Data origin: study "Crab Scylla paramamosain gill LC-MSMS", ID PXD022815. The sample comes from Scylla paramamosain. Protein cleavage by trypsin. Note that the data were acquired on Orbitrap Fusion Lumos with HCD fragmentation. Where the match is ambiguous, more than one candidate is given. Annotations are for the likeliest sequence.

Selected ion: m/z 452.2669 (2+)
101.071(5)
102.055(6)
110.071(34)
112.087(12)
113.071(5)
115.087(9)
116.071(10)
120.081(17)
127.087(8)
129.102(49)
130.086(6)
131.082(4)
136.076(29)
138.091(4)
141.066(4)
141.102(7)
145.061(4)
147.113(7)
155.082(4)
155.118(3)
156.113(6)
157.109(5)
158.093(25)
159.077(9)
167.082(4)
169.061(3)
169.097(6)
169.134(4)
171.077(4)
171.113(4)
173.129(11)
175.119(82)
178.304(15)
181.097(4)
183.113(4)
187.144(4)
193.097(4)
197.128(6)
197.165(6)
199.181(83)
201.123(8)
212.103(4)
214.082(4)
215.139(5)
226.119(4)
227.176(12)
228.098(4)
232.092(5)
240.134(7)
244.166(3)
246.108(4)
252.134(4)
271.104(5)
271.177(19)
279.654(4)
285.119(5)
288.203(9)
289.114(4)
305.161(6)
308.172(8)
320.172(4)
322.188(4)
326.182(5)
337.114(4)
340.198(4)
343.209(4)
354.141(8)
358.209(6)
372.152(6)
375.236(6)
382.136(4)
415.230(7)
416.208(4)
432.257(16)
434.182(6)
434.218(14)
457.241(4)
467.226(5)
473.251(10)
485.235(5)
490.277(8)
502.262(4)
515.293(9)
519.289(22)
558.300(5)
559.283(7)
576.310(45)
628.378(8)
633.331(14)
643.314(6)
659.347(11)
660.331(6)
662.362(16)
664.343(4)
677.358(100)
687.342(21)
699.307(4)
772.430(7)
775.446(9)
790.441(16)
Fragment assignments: 175.119 -> y(1), 288.203 -> y(2), 375.236 -> y(3), 432.257 -> y(4), 519.289 -> y(5), 576.310 -> y(6), 677.358 -> y(7), 790.441 -> y(8), 227.176 -> b(2), 157.109 -> y(1)-H2O, 158.093 -> y(1)-NH3, 271.177 -> y(2)-NH3, 358.209 -> y(3)-NH3, 415.230 -> y(4)-NH3, 502.262 -> y(5)-NH3, 558.300 -> y(6)-H2O, 559.283 -> y(6)-NH3, 279.654 -> y(6)-H2O 2+, 659.347 -> y(7)-H2O, 660.331 -> y(7)-NH3, 772.430 -> y(8)-H2O, 199.181 -> a(2), 131.082 -> TG-CO internal, 141.066 -> TG-H2O internal, 145.061 -> GS internal, 159.077 -> TG internal, 173.129 -> SL-CO internal, 183.113 -> SL-H2O internal, 187.144 -> LT-CO internal, 197.128 -> LT-H2O internal, 201.123 -> SL internal, 214.082 -> SGS-H2O internal, 215.139 -> LT internal, 228.098 -> TGS-H2O internal, 232.092 -> SGS internal, 246.108 -> TGS internal, 289.114 -> GSGS internal, 112.087 -> imm(R-NH3)
Best candidate: LLTGSGSLR
Estimated confidence: secure
Chemical formula: C38H70N12O13; Theoretical neutral mass: 902.5185 Da; Mass error: +0.8 ppm; Bonds covered: 8 of 8; Protein's organism: Scylla paramamosain; Precursor neutral mass: 902.519 Da; Order not fixed by the main ion series: none